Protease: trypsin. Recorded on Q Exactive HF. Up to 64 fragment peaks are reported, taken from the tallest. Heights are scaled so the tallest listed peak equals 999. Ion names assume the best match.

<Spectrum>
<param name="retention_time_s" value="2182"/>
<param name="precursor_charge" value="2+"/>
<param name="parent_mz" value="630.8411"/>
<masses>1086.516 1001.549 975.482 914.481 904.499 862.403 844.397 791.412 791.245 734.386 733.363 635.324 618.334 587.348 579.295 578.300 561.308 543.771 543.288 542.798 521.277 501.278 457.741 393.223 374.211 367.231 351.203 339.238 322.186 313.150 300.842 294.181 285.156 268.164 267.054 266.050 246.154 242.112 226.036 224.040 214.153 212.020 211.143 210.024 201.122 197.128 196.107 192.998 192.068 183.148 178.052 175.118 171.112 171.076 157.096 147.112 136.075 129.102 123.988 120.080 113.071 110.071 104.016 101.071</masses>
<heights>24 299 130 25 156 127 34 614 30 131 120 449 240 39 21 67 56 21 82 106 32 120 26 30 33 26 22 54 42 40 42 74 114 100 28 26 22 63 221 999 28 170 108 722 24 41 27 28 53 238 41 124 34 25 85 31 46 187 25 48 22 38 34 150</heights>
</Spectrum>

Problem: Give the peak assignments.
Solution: 120.080 is imm(F); 175.118 is y1; 242.112 is b3-H2O; 246.154 is y2; 268.164 is int(PLG); 367.231 is int(PLGV); 374.211 is y4; 501.278 is y11^2; 521.277 is y5; 542.798 is y12-H2O^2; 543.288 is y12-NH3^2; 578.300 is y6; 635.324 is y7; 734.386 is y8; 791.412 is y9; 904.499 is y10; 1001.549 is y11

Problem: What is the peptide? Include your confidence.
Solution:
1. ASTPLGVGGFGAAR: 0.99
Another precursor seems to contribute: GVQLEDGPAAFR, charge 2, m/z 630.32; its peaks: 157.096 is b2; 285.156 is b3; 322.186 is y2; 393.223 is y3; 561.308 is y5; 618.334 is y6; 733.363 is y7; 862.403 is y8; 975.482 is y9